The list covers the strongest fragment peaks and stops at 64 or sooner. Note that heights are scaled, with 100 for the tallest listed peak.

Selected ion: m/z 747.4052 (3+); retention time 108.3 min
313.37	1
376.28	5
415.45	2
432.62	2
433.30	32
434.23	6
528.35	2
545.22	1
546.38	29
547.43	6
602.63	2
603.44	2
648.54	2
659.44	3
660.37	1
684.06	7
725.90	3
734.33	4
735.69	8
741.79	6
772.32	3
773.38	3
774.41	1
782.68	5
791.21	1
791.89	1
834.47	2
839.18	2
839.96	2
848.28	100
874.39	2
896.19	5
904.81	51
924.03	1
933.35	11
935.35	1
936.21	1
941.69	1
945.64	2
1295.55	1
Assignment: (tmt)-EDQGIYTC(cam)VATNILGK(tmt) [99%]
Mods: a TMT 6/10/11-plex tag on the N-terminus, carbamidomethylation on C8 and a TMT 6/10/11-plex tag on K16
Precursor mass error: +0.6 ppm
Explained intensity: 83%
Protein: Neurofascin (Nfasc, Q810U3)
Observed mass: 2239.194 Da
Ions assigned: y1 376.28, y2 433.30, y2 iso1 434.23, y3 546.38, y3 iso1 547.43, b9^2+ 648.54, b10^2+ 684.06, b11^2+ 734.33, prec-H2O^3+ 741.79, b5 772.32, y5 773.38, y5 iso1 774.41, b13^2+ 848.28, b14^2+ 904.81, b15^2+ 933.35

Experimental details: Sample organism: Mus musculus. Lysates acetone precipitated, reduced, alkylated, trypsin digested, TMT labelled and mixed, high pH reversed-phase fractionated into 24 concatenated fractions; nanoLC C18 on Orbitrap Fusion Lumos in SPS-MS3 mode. The peptides result from digestion with trypsin. Peptides were fragmented with CID. Fragments were measured at unit resolution, so match them within 0.5 m/z.